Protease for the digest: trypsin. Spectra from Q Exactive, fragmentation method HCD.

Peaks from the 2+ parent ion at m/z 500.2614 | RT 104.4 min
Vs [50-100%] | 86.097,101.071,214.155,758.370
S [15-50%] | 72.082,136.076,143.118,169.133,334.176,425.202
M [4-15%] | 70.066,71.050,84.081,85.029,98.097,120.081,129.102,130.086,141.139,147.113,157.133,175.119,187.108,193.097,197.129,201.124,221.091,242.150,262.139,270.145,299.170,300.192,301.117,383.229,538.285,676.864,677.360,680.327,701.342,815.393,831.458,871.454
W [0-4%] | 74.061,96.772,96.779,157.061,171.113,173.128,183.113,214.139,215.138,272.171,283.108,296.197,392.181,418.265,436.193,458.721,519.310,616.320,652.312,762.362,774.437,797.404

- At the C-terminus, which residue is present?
  The residue is lysine (K).

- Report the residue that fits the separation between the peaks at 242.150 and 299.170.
  The match is glycine (G): gap 57.020, residue mass 57.021.

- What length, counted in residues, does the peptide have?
  It has 8 residues.

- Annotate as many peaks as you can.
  {"147.113": "y1", "262.139": "y2", "425.202": "y3", "538.285": "y4", "701.342": "y5", "758.370": "y6", "871.454": "y7", "242.150": "b2", "299.170": "b3", "129.102": "y1-H2O", "130.086": "y1-NH3", "101.071": "a1", "214.155": "a2", "143.118": "int(LG-CO)", "171.113": "int(LG)", "193.097": "int(GY-CO)", "221.091": "int(GY)", "334.176": "int(LGY)", "392.181": "int(IYD)", "84.081": "imm(K-NH3)", "86.097": "imm(L/I)", "136.076": "imm(Y)"}

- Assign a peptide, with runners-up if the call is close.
  1) (cam)-ALGYIYDK (confidence 85%)

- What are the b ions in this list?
  b2 and b3.

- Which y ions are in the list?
  y1, y2, y3, y4, y5, y6 and y7.

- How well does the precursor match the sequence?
  Computed m/z 500.2609, giving +0.9 ppm error.

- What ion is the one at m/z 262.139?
  mz=262.139; ion=y2; description=the last 2 residues (DK), charge 1+